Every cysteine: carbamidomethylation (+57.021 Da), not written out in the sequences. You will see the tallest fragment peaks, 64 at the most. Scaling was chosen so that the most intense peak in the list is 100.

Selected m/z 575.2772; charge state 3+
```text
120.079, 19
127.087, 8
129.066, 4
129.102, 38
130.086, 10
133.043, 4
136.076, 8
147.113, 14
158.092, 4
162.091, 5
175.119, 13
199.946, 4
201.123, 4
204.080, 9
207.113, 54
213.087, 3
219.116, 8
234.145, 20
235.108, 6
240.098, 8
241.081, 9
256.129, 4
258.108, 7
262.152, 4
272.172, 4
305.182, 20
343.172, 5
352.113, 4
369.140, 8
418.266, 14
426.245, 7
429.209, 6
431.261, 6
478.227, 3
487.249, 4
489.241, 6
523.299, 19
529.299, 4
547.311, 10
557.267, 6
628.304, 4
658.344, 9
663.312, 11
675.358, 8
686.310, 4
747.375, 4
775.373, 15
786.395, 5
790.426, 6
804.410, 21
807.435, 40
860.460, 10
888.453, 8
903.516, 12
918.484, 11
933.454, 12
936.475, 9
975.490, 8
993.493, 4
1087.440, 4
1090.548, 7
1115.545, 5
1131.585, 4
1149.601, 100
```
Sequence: SFKDGQQEEQELASK (high)
Mods: none
Mass error: +2.2 ppm
Explained intensity: 39%
Bond coverage: 10 of 14
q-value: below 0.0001
Source protein: PUR-alpha-like protein (PUR-alpha, Q9NGC4)
Protein positions: 9-23
Neutral mass: 1722.810 Da
Order not fixed by the main ion series: S1-F2, K3-D4, G5-Q6, E9-Q10
Peak assignments:
y1: 147.11
y2: 234.15
y3: 305.18
y4: 418.27
y5: 547.31
y7: 804.41
y8: 933.45
b2: 235.11
b4: 478.23
b6: 663.31
y1-H2O: 129.10
y1-NH3: 130.09
y4-NH3++: 201.12
y5-H2O: 529.30
y6-NH3: 658.34
y7-H2O: 786.40
a2: 207.11
int(KDGQ): 429.21
imm(F): 120.08

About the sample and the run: Sample source (organism): Schistosoma mansoni. Sample conditions: material: esophageal fragment; time: adult, 45 days after mouse infection. Protein cleavage by trypsin.